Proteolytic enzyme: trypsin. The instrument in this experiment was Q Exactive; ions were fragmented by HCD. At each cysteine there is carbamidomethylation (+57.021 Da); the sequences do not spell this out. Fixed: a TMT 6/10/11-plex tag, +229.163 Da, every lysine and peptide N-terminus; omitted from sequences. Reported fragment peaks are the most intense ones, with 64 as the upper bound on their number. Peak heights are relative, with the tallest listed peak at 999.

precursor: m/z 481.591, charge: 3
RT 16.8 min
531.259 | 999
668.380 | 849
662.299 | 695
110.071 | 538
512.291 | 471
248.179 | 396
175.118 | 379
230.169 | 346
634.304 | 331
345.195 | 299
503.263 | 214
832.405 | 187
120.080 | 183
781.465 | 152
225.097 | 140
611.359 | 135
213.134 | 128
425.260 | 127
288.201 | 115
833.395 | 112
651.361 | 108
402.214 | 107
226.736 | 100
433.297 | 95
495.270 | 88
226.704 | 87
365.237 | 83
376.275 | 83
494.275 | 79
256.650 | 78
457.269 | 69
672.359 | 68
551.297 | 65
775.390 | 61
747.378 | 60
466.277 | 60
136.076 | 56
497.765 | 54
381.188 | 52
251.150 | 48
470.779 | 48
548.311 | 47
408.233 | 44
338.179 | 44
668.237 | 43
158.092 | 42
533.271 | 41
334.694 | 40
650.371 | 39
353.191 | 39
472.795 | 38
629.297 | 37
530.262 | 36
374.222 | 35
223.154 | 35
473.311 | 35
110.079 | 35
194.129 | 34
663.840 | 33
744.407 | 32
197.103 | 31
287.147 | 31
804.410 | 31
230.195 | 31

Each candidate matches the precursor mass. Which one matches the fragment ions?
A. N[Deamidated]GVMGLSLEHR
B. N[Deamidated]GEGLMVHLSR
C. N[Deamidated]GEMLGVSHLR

N[Deamidated]GEMLGVSHLR, candidate C.

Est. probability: 99%
Annotated peaks: 110.071 = imm. H, 158.092 = y1-NH3, 175.118 = y1, 197.103 = internal-SH-CO, 213.134 = y3^2, 223.154 = internal-HL-CO, 225.097 = internal-SH, 230.169 = intact tag, 251.150 = internal-HL, 256.650 = y4^2, 288.201 = y2, 334.694 = y6^2, 338.179 = internal-SHL, 345.195 = b1, 374.222 = a2, 381.188 = internal-GVSH, 402.214 = b2, 408.233 = y3-NH3, 425.260 = y3, 494.275 = y4-H2O, 495.270 = y4-NH3, 503.263 = a3, 512.291 = y4, 531.259 = b3, 611.359 = y5, 634.304 = a4, 650.371 = y6-H2O, 662.299 = b4, 668.380 = y6, 781.465 = y7, 804.410 = a6, 832.405 = b6, 833.395 = b6+i